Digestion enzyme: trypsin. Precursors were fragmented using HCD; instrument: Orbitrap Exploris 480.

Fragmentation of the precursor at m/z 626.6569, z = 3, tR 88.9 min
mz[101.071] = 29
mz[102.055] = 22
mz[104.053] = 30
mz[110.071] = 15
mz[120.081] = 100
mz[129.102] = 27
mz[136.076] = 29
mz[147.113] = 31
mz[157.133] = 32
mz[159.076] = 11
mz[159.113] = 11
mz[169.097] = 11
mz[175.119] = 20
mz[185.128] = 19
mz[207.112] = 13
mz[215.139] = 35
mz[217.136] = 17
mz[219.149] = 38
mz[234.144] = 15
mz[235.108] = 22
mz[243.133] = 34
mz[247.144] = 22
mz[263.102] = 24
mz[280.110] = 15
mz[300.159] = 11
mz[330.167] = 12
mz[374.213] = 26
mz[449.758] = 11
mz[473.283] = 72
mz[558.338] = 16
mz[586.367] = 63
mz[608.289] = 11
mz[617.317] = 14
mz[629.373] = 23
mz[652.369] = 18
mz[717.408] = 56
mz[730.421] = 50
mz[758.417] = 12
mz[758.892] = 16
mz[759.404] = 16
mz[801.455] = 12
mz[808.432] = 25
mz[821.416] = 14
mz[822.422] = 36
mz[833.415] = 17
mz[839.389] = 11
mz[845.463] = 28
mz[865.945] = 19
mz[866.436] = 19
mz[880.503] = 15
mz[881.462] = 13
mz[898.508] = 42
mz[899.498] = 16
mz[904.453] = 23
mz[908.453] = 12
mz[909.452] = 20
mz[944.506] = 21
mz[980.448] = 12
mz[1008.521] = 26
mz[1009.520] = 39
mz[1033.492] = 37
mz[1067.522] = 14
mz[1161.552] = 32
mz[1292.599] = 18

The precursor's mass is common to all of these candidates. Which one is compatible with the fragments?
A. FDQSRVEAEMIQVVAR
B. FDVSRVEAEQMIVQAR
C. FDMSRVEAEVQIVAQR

The answer is B, FDVSRVEAEQMIVQAR.

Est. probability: 99%
Assigned peaks: 175.119 -> y1; 374.213 -> y3; 473.283 -> y4; 586.367 -> y5; 717.408 -> y6; 845.463 -> y7; 758.892 -> y13²⁺; 808.432 -> y14²⁺; 865.945 -> y15²⁺; 263.102 -> b2; 833.415 -> b7; 904.453 -> b8; 1033.492 -> b9; 1161.552 -> b10; 1292.599 -> b11; 235.108 -> a2; 101.071 -> imm. Q; 102.055 -> imm. E; 104.053 -> imm. M; 120.081 -> imm. F
Likely co-fragmented peptide: FVFESAQGNPATAAQIAR, 3+, precursor 626.66. Ions: 247.144 -> b2; 558.338 -> y5; 629.373 -> y6; 730.421 -> y7; 801.455 -> y8; 898.508 -> y9; 980.448 -> b9